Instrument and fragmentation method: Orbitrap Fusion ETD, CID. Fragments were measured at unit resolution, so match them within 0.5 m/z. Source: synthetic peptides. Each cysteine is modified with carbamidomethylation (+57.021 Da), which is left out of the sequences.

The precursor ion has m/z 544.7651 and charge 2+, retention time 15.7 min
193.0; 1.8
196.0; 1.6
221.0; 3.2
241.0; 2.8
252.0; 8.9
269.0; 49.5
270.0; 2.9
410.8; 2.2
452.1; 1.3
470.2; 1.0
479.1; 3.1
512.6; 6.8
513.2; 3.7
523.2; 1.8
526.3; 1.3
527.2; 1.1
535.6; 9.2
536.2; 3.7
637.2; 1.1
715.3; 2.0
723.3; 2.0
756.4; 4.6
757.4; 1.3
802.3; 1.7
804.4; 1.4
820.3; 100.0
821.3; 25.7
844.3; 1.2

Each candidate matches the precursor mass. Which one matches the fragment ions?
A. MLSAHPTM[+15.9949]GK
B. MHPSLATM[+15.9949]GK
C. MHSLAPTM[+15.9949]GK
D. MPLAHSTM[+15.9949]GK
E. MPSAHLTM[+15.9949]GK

Answer: B
Totals of matched b and y ions: 5 for A, 8 for B, 6 for C, 4 for D and 3 for E.

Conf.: 99%
Labelled peaks:
452.1 → y(4)
723.3 → y(7)
820.3 → y(8)
410.8 → y(8)++
479.1 → y(9)++
269.0 → b(2)
637.2 → b(6)
802.3 → y(8)-H2O
252.0 → b(2)-NH3
241.0 → a(2)
535.6 → prec-H2O++
821.3 → y(8) iso1